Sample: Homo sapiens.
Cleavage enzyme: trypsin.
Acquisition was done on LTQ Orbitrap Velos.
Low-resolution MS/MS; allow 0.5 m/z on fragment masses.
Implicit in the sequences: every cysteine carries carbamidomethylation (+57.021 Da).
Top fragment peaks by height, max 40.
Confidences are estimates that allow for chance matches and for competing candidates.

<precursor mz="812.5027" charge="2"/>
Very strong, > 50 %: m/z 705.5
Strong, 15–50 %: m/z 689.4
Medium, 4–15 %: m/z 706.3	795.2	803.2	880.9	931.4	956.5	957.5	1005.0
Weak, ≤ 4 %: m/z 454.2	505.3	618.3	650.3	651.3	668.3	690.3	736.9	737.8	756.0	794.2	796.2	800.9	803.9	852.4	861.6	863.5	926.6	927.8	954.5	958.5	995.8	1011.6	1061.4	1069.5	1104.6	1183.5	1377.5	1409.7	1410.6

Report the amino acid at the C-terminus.
Lysine (K).

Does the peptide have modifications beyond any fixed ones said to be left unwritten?
Yes. Mods: a SILAC label on K14.

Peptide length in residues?
Number of residues: 14.

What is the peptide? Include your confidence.
1. ITPENLPQILLQLK[Label:2H(4)] - 99%

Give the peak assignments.
705.5 y12++, 956.5 y8+, 957.5 y8+ isotope, 756.0 y13++, 668.3 b6+, 651.3 b6-NH3+

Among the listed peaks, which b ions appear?
b6.

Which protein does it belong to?
Matrin-3 (MATR3, P43243), residues 133 to 146.

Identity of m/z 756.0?
The m/z 756.0 peak is y13++, meaning the last 13 residues (TPENLPQILLQLK), charge 2+.